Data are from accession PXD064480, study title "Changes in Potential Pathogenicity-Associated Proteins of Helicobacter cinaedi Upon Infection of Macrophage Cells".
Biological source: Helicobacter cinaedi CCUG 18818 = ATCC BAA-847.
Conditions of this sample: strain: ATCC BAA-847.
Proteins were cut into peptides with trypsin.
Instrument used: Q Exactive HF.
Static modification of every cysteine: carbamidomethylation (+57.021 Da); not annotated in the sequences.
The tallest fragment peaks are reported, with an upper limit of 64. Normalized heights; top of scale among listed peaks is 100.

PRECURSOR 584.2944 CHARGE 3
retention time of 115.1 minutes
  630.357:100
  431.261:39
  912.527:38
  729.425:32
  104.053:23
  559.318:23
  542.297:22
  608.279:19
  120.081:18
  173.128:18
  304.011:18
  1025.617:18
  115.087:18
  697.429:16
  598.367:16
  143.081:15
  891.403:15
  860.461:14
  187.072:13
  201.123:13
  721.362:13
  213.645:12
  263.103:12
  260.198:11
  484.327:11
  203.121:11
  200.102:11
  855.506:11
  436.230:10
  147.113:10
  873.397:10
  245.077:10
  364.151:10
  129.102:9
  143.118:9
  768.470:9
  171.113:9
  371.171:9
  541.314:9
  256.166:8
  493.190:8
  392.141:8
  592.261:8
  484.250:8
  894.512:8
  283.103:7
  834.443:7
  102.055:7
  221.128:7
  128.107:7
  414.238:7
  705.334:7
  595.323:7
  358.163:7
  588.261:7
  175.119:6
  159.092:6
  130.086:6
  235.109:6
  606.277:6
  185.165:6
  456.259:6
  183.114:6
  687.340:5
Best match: VTFDELGEMVAQGNLK
How sure: 0.99
Alternative assignments: nothing close
From protein: Translation initiation factor IF-2 (infB, A0AAI8MKP0)
Species: Helicobacter cinaedi
Precursor neutral mass: 1749.861 Da
Assignments: imm. E at 102.055, imm. M at 104.053, imm. F at 120.081, y1-H2O at 129.102, y1-NH3 at 130.086, internal LG-CO at 143.118, y1 at 147.113, internal LG at 171.113, a2 at 173.128, b2-H2O at 183.114, internal GE at 187.072, internal AQ at 200.102, b2 at 201.123, internal FD-CO at 235.109, internal DE at 245.077, y2 at 260.198, internal FD at 263.103, internal DEL at 358.163, internal TFD at 364.151, y4-NH3 at 414.238, y4 at 431.261, internal TFDE at 493.190, y5-NH3 at 542.297, y5 at 559.318, b5 at 592.261, y6 at 630.357, b6-H2O at 687.340, y7 at 729.425, y8 at 860.461, b8-H2O at 873.397, b8 at 891.403